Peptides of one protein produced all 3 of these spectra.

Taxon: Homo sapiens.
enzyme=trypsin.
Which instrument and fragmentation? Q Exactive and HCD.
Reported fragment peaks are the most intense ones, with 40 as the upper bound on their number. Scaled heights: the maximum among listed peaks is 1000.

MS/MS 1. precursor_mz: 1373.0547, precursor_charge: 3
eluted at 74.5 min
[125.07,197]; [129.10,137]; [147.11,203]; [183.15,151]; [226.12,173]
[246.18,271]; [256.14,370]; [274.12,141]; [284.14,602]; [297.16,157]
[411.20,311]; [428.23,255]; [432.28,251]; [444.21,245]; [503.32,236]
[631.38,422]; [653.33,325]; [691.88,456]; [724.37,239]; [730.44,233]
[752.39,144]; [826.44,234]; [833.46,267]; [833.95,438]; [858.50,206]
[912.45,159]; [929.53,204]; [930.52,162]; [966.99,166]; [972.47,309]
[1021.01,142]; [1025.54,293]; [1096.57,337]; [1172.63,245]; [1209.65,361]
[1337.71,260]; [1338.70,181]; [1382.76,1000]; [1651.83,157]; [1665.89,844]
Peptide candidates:
1. KGAGNPQASTLALQSNITQC(cam)LLGQPWPLNEAQVQASVVK (firm)
Peak assignments:
[125.07,197] (?); [129.10,137] (y1-H2O); [147.11,203] (y1); [183.15,151] (?); [226.12,173] (int PQ)
[246.18,271] (y2); [256.14,370] (int PW-CO); [274.12,141] (int C(cam)L); [284.14,602] (int PW); [297.16,157] (b4-NH3)
[411.20,311] (b5-NH3); [428.23,255] (b5); [432.28,251] (y4); [444.21,245] (?); [503.32,236] (y5)
[631.38,422] (y6); [653.33,325] (b7); [691.88,456] (y13²⁺); [724.37,239] (b8); [730.44,233] (y7)
[752.39,144] (?); [826.44,234] (b17²⁺); [833.46,267] (y15²⁺); [833.95,438] (y15²⁺+i); [858.50,206] (y8)
[912.45,159] (b10); [929.53,204] (y9); [930.52,162] (?); [966.99,166] (?); [972.47,309] (?)
[1021.01,142] (b20²⁺); [1025.54,293] (b11); [1096.57,337] (b12); [1172.63,245] (y11); [1209.65,361] (b13)
[1337.71,260] (b14); [1338.70,181] (y24-NH3²⁺); [1382.76,1000] (y13); [1651.83,157] (?); [1665.89,844] (y15)

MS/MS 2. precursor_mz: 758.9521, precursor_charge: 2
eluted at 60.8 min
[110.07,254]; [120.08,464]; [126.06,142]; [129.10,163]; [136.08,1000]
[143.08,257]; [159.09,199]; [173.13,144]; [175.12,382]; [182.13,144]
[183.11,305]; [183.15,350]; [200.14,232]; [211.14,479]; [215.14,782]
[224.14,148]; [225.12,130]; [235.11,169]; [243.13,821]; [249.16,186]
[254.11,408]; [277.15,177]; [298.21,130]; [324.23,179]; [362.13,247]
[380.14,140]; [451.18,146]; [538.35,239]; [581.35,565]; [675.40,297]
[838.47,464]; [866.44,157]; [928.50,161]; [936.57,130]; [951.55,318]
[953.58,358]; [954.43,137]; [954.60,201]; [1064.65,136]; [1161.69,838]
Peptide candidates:
1. ELLPLIYHHLLR (firm)
Peak assignments:
[110.07,254] (H immonium); [120.08,464] (?); [126.06,142] (?); [129.10,163] (?); [136.08,1000] (Y immonium)
[143.08,257] (?); [159.09,199] (?); [173.13,144] (?); [175.12,382] (y1); [182.13,144] (?)
[183.11,305] (?); [183.15,350] (int LP-CO); [200.14,232] (?); [211.14,479] (int LP); [215.14,782] (a2)
[224.14,148] (?); [225.12,130] (b2-H2O); [235.11,169] (?); [243.13,821] (b2); [249.16,186] (int IY-CO)
[254.11,408] (?); [277.15,177] (int IY); [298.21,130] (?); [324.23,179] (int LLP); [362.13,247] (?)
[380.14,140] (?); [451.18,146] (?); [538.35,239] (y4); [581.35,565] (y9²⁺); [675.40,297] (y5)
[838.47,464] (y6); [866.44,157] (?); [928.50,161] (?); [936.57,130] (?); [951.55,318] (y7)
[953.58,358] (?); [954.43,137] (?); [954.60,201] (?); [1064.65,136] (?); [1161.69,838] (y9)

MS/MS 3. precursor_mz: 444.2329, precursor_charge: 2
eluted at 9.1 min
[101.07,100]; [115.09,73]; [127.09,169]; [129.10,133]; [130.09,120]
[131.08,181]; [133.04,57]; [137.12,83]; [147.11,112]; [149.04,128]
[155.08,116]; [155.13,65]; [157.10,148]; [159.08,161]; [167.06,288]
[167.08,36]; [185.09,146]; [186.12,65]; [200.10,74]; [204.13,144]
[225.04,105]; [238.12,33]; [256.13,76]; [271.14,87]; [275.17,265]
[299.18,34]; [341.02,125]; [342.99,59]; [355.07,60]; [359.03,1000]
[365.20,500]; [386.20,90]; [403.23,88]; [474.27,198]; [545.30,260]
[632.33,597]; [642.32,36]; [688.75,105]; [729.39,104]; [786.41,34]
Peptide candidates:
1. TGPSAAQAGK (firm)
Peak assignments:
[101.07,100] (Q immonium); [115.09,73] (?); [127.09,169] (int GP-CO); [129.10,133] (y1-H2O); [130.09,120] (y1-NH3)
[131.08,181] (a2); [133.04,57] (?); [137.12,83] (?); [147.11,112] (y1); [149.04,128] (?)
[155.08,116] (int GP); [155.13,65] (?); [157.10,148] (int PS-CO); [159.08,161] (b2); [167.06,288] (?)
[167.08,36] (int PS-H2O); [185.09,146] (int PS); [186.12,65] (y2-H2O); [200.10,74] (int AQ); [204.13,144] (y2)
[225.04,105] (?); [238.12,33] (b3-H2O); [256.13,76] (b3); [271.14,87] (int AAQ); [275.17,265] (y3)
[299.18,34] (?); [341.02,125] (?); [342.99,59] (?); [355.07,60] (?); [359.03,1000] (?)
[365.20,500] (y8²⁺); [386.20,90] (y4-NH3); [403.23,88] (y4); [474.27,198] (y5); [545.30,260] (y6)
[632.33,597] (y7); [642.32,36] (?); [688.75,105] (?); [729.39,104] (y8); [786.41,34] (y9)

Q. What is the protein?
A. Treacle protein (TCOF1, Q13428).

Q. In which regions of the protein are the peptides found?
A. ELLPLIYHHLLR (9-20), TGPSAAQAGK (919-928), KGAGNPQASTLALQSNITQCLLGQPWPLNEAQVQASVVK (1279-1317).

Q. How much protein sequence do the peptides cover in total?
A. The coverage comes to 61 of 1488 residues, or 4%.